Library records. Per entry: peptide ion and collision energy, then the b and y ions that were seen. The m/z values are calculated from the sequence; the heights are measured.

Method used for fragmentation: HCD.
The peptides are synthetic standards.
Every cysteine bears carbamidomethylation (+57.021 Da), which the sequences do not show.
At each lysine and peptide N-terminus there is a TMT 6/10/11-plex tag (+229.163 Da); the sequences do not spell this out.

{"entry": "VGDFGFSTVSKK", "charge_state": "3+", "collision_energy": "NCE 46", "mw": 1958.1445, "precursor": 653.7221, "mz_array": [329.24,367.27,376.28,386.26,410.79,460.32,501.29,510.84,554.36,648.36,656.41,705.38,729.94,733.53,815.96,820.57,852.45,919.63,939.48,1020.68,1040.53,1107.71,1139.59,1226.63,1254.78,1311.80], "intensity_array": [25,1,37,13,5,4,100,2,4,17,3,41,3,6,2,19,16,6,11,6,8,7,6,3,2,2], "assignment": ["b1","y2(2+)","y1","b2","y3(2+)","y4(2+)","b3","y5(2+)","y6(2+)","b4","y8(2+)","b5","y9(2+)","y2","y11(2+)","y3","b6","y4","b7","y5","b8","y6","b9","b10","y7","y8"]}

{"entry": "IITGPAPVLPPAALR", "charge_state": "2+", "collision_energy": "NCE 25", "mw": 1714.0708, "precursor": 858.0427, "mz_array": [175.12,288.20,343.25,359.24,456.34,467.30,527.33,551.34,557.39,579.85,614.41,624.38,630.38,686.92,711.46,737.47,782.50,836.54,933.59,978.62,1004.63,1091.70,1101.68,1158.70,1259.75,1372.83,1427.88,1540.97], "intensity_array": [23,3,100,3,95,4,4,1,68,2,60,64,2,6,3,13,44,20,48,22,4,63,58,59,73,58,2,7], "assignment": ["y1","y2","b1","y3","b2","y9(2+)","y5","y11(2+)","b3","y12(2+)","b4","y6","y13(2+)","y14(2+)","b5","y7","b6","y8","y9","b8","y10","b9","y11","y12","y13","y14","b13","b14"]}

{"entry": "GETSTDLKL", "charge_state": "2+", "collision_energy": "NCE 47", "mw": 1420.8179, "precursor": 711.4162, "mz_array": [287.19,416.23,489.36,517.28,602.44,604.31,645.87,705.36,717.47,818.52,820.39,933.47], "intensity_array": [27,52,36,21,30,15,1,7,4,2,100,8], "assignment": ["b1","b2","y2","b3","y3","b4","b8(2+)","b5","y4","y5","b6","b7"]}

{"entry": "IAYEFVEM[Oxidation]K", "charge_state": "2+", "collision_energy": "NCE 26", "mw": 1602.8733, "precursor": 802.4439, "mz_array": [343.25,376.28,414.29,523.31,577.35,652.35,706.40,751.42,853.47,898.49,952.53,1027.53,1081.58,1190.60,1228.61,1261.63], "intensity_array": [100,27,66,28,40,28,59,17,33,33,37,22,42,30,7,61], "assignment": ["b1","y1","b2","y2","b3","y3","b4","y4","b5","y5","b6","y6","b7","y7","b8","y8"]}

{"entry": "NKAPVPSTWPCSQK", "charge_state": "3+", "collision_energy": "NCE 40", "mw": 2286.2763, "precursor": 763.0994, "mz_array": [344.21,351.24,376.20,376.28,386.76,424.73,435.28,484.82,504.33,517.77,533.34,576.86,591.37,627.38,701.47,720.42,751.40,772.51,848.45,869.56,968.63,1034.53,1135.58,1152.71,1222.61,1253.76,1319.66], "intensity_array": [6,14,2,35,52,11,18,71,14,1,1,20,36,12,19,2,28,31,100,8,26,7,3,4,3,5,8], "assignment": ["b1","b2(2+)","y4(2+)","y1","b3(2+)","y5(2+)","b4(2+)","b5(2+)","y2","y6(2+)","b6(2+)","b7(2+)","y3","b8(2+)","b2","b9(2+)","y4","b3","y5","b4","b5","y6","y7","b7","y8","b8","y9"]}

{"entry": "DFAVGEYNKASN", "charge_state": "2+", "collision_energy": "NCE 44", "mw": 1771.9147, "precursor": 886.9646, "mz_array": [345.20,492.27,563.30,648.39,662.37,719.39,741.90,762.43,848.44,925.49,1011.50,1111.56,1125.54], "intensity_array": [100,54,53,4,15,11,1,1,12,1,2,2,3], "assignment": ["b1","b2","b3","y4","b4","b5","b9(2+)","y5","b6","y6","b7","y8","b8"]}

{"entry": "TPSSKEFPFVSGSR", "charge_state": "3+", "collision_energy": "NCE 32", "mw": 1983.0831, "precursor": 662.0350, "mz_array": [175.12,262.15,319.17,331.22,375.20,406.20,480.30,505.27,515.30,544.82,602.33,618.36,666.88,691.89,735.40,740.42,749.39,778.92,789.95,827.44,833.47,861.98,896.46,905.49,1025.51,1235.70], "intensity_array": [17,1,2,57,2,6,9,3,2,36,2,46,2,3,3,23,26,3,17,100,9,6,18,20,3,1], "assignment": ["y1","y2","y3","b1","y7(2+)","y4","b5(2+)","y5","b3","b6(2+)","b4","b7(2+)","b8(2+)","y10(2+)","y11(2+)","b9(2+)","y7","y12(2+)","b10(2+)","y13(2+)","b11(2+)","b12(2+)","y8","b13(2+)","y9","b7"]}

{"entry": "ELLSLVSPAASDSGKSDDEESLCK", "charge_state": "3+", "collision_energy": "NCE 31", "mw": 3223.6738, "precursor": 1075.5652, "mz_array": [359.21,376.28,472.30,536.31,585.38,649.39,672.41,736.42,785.50,865.47,884.57,906.96,957.55,964.47,971.60,994.51,1001.07,1007.99,1058.58,1109.53,1116.09,1127.55,1171.07,1180.62,1220.60,1277.14,1311.59,1320.66,1412.78], "intensity_array": [51,45,59,23,66,8,58,27,70,15,100,86,13,8,70,52,10,13,34,32,30,58,49,11,21,11,10,28,25], "assignment": ["b1","y1","b2","y2","b3","y3","b4","y4","b5","y5","b6","y12(2+)","b15(2+)","y13(2+)","b7","y6","b16(2+)","y14(2+)","b17(2+)","y7","b18(2+)","y17(2+)","y18(2+)","b19(2+)","y19(2+)","y20(2+)","y9","y21(2+)","b12"]}

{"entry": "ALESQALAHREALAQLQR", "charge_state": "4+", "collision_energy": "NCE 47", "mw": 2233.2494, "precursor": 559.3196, "mz_array": [175.12,301.21,303.18,414.29,416.26,542.81,543.33,611.34,615.36,630.37,645.36,646.86,703.40,718.40,728.44,738.92,758.42,799.48,829.46,846.47,928.52], "intensity_array": [50,93,12,100,13,6,100,13,19,29,3,21,12,2,9,11,17,12,8,2,13], "assignment": ["y1","b1","y2","b2","y3","y9(2+)","b3","y10(2+)","y5","b4","y17(3+)","y11(2+)","y12(2+)","b11(2+)","y6","y13(2+)","b5","y7","b6","y15(2+)","y8"]}

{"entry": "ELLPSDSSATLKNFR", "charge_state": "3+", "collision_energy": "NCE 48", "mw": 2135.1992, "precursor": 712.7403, "mz_array": [175.12,322.19,359.21,436.23,472.30,585.38,626.86,769.47,793.49,884.49,906.57,1252.72], "intensity_array": [22,6,100,3,52,28,2,1,1,3,1,1], "assignment": ["y1","y2","b1","y3","b2","b3","y9(2+)","b5","y4","b6","y5","y9"]}

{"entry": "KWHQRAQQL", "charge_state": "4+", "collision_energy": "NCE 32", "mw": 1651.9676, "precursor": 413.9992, "mz_array": [132.10,294.22,304.19,346.88,387.26,398.91,422.59,455.79,465.28,507.96,519.82,697.41], "intensity_array": [19,14,6,5,13,35,18,27,100,36,7,12], "assignment": ["y1","b1(2+)","b3(3+)","b4(3+)","b2(2+)","b5(3+)","b6(3+)","b3(2+)","b7(3+)","b8(3+)","b4(2+)","b7(2+)"]}

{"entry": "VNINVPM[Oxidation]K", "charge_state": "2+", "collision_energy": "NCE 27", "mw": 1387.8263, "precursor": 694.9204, "mz_array": [329.24,376.28,443.28,523.31,556.37,620.36,670.41,719.43,769.48,833.48,946.56,1013.57,1060.60], "intensity_array": [55,25,25,2,87,97,42,11,100,14,3,3,13], "assignment": ["b1","y1","b2","y2","b3","y3","b4","y4","b5","y5","y6","b7","y7"]}

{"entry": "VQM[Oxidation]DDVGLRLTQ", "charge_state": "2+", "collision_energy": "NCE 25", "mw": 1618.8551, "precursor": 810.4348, "mz_array": [147.08,248.12,329.24,361.21,457.30,517.31,604.33,630.33,686.88,687.41,719.36,737.40,786.48,834.39,901.51,933.45,990.48,1016.54,1103.56], "intensity_array": [10,9,43,2,10,4,3,18,9,10,32,44,100,70,41,9,4,5,4], "assignment": ["y1","y2","b1","y3","b2","y4","b3","b9(2+)","b10(2+)","y6","b4","b11(2+)","y7","b5","y8","b6","b7","y9","b8"]}

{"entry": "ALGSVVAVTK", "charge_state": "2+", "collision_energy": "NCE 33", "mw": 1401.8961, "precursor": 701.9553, "mz_array": [301.21,376.28,414.29,471.31,477.32,558.34,576.39,647.43,657.41,746.50,756.48,827.52,845.57,926.59,932.60,989.62,1027.63,1102.70], "intensity_array": [100,61,84,35,91,53,57,99,85,90,77,54,22,43,17,53,16,38], "assignment": ["b1","y1","b2","b3","y2","b4","y3","y4","b5","y5","b6","b7","y6","b8","y7","y8","b9","y9"]}